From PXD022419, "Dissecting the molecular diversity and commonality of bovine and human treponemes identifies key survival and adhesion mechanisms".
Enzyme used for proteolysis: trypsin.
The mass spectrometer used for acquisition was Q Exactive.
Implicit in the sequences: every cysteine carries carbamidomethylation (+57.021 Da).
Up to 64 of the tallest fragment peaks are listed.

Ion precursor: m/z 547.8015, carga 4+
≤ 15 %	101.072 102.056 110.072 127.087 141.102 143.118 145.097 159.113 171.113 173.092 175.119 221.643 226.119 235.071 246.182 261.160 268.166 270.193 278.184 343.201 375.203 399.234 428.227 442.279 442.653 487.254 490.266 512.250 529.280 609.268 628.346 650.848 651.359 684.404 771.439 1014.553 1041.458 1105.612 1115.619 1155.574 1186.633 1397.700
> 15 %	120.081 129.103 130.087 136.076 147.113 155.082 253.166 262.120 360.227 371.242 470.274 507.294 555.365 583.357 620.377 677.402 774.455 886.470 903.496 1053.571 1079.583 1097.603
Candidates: {"IREALTSDKTANNPGIFNVK": "very strong, 99%"}
Modifications: none
Monoisotopic mass: 2187.1648 Da
From protein: Phosphate/phosphite/phosphonate ABC transporter, periplasmic binding protein (HMPREF9195_00024, A0AA87TFY4)
Protein positions: 299-318
Measured neutral mass: 2187.177 Da
Interpreted peaks: 102.056 imm. E | 120.081 imm. F | 127.087 b2-NH3^2 | 129.103 y1-H2O | 130.087 y1-NH3 | 143.118 internal GI-CO | 145.097 internal TA-CO | 147.113 y1 | 155.082 internal PG | 171.113 internal GI | 173.092 internal TA | 246.182 y2 | 253.166 b2-NH3 | 261.160 internal IF | 262.120 internal FN | 268.166 internal PGI | 270.193 b2 | 343.201 y3-NH3 | 360.227 y3 | 371.242 a3 | 375.203 internal IFN | 399.234 b3 | 442.279 a4 | 470.274 b4 | 490.266 y4-NH3 | 507.294 y4 | 529.280 internal PGIFN | 555.365 a5 | 583.357 b5 | 620.377 y5 | 628.346 internal PGIFNV | 650.848 b12^2 | 677.402 y6 | 684.404 b6 | 771.439 b7 | 774.455 y7 | 886.470 b8 | 1014.553 b9 | 1097.603 b10-H2O | 1115.619 b10 | 1186.633 b11 | 1397.700 b13-NH3